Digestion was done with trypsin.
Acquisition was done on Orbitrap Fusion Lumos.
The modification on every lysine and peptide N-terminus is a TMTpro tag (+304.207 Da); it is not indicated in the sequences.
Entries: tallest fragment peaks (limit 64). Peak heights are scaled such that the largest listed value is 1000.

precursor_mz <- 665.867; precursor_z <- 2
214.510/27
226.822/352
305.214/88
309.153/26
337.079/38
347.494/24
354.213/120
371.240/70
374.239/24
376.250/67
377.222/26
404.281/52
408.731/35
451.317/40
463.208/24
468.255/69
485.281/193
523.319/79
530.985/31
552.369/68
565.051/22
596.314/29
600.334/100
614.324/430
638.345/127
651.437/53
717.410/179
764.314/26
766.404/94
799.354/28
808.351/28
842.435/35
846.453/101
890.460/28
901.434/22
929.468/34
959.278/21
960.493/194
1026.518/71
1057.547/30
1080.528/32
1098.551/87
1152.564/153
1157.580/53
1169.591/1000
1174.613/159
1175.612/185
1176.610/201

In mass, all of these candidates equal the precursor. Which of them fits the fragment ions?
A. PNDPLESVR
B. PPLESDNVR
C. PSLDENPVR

Answer: C
Count of matched b and y ions: 2 for A, 2 for B and 9 for C.

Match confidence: very high
What each peak is: 305.214 = tag ion; 354.213 = y3-NH3; 371.240 = y3; 468.255 = y4-NH3; 485.281 = y4; 596.314 = y5-H2O; 614.324 = y5; 717.410 = b4; 842.435 = y7; 846.453 = b5; 929.468 = y8; 960.493 = b6; 1057.547 = b7